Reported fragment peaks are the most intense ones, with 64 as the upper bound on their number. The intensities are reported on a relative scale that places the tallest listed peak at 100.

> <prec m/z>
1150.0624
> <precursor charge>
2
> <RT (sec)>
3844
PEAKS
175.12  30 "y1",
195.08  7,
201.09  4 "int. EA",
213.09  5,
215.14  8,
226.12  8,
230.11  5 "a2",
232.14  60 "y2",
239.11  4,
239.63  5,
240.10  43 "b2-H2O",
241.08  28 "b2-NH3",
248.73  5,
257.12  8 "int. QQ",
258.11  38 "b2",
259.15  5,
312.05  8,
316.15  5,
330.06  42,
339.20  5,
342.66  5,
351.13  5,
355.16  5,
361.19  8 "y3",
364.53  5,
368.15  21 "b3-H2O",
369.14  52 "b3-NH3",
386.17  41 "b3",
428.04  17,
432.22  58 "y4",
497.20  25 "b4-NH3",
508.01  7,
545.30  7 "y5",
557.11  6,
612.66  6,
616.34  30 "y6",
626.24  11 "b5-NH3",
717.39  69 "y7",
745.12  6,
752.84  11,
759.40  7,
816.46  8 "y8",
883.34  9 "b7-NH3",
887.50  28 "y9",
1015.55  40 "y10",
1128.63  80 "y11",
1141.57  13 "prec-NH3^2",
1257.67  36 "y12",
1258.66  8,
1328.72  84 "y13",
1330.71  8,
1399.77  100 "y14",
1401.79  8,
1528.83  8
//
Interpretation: QEQQEQEAAELQAVTAIAEGR (confidence 0.99)
Mods: none
Elemental formula: C94H155N29O38
Precursor error: +0.6 ppm
Intensity explained: 81%
Bond coverage: 16 of 20
Observed mass: 2298.110 Da
Order not fixed by the main ion series: Q1-E2, Q4-E7

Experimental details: Digested with trypsin.